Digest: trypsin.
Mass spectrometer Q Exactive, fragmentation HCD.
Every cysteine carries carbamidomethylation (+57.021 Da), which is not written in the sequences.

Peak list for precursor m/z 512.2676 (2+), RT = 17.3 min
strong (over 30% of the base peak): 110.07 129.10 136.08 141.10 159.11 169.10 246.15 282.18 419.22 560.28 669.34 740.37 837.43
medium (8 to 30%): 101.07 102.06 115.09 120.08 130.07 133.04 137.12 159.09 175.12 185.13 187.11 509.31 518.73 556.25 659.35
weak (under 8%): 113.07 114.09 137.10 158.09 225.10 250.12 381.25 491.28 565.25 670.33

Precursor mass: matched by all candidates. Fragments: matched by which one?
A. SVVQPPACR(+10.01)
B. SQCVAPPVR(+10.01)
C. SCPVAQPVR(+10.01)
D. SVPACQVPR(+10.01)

Choose D, SVPACQVPR(+10.01).

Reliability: 0.99
Ions assigned:
185.13 → y1
282.18 → y2
381.25 → y3
509.31 → y4
669.34 → y5
740.37 → y6
837.43 → y7
419.22 → y7 2+
187.11 → b2
169.10 → b2-H2O
159.11 → a2
556.25 → int(PACQV)
101.07 → Imm-Q
133.04 → Imm-C(cam)